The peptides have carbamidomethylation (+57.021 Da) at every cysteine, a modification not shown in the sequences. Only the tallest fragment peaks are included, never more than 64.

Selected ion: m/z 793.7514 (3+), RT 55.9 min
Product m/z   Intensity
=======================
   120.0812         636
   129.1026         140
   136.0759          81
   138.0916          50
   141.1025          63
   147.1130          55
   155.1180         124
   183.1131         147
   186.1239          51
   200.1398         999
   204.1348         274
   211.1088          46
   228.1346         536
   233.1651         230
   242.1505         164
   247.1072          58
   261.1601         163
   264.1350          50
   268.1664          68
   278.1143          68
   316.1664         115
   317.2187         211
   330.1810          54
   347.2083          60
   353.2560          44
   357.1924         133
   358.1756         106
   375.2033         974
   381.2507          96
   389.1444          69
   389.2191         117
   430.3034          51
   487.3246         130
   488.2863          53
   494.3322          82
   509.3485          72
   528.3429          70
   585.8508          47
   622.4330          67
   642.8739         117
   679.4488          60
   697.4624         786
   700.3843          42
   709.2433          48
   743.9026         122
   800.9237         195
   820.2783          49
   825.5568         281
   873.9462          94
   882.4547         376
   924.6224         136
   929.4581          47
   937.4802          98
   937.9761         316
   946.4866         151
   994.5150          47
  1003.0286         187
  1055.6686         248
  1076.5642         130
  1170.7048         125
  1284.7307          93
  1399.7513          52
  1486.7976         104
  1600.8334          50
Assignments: 200.14 a2+ | 375.20 b3+ | 697.46 y7+ | 120.08 immonium F | 228.13 b2+ | 882.45 y16++ | 825.56 y8+ | 204.13 y2+ | 1055.67 y10+ | 233.17 internal-LF-CO | 317.22 y3+ | 800.92 y15++ | 1003.03 y18++ | 242.15 internal-LQ | 261.16 internal-LF | 946.49 y17++ | 129.10 y1-H2O+ | 924.62 y9+ | 357.19 b3-H2O+ | 487.32 y5+ | 1076.56 y19++ | 1170.70 y11+ | 743.90 y14++ | 389.22 internal-FLQ | 642.87 y12++ | 358.18 b3-NH3+ | 1486.80 y14+ | 937.48 y17-H2O++ | 381.25 internal-PLGL | 873.95 y16-NH3++ | 1284.73 y12+ | 494.33 internal-PLGLL | 136.08 immonium Y | 268.17 internal-PLG | 278.11 internal-YN | 347.21 a3+ | 147.11 y1+ | 488.29 b4+ | 430.30 y4+ | 186.12 y2-H2O+ | 1600.83 y15+ | 585.85 y11++ | 994.52 y18-NH3++ | 211.11 b2-NH3+ | 700.38 y13++
Interpretation: NLFLQYNSDNN[Deamidated]MVKPLGLLGK
How sure: very likely
Modifications: deamidation on N11; Elemental formula: C107H171N27O32S; Monoisotopic mass: 2378.2304 Da; Protein match: Retinoic acid early transcript 1E (RAET1E, Q8TD07); Neutral mass: 2378.232 Da; Order taken from the database: N1-L2, P15-L16

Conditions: Taxon: Homo sapiens. The proteins were cleaved with trypsin. Fragment ions were generated by HCD.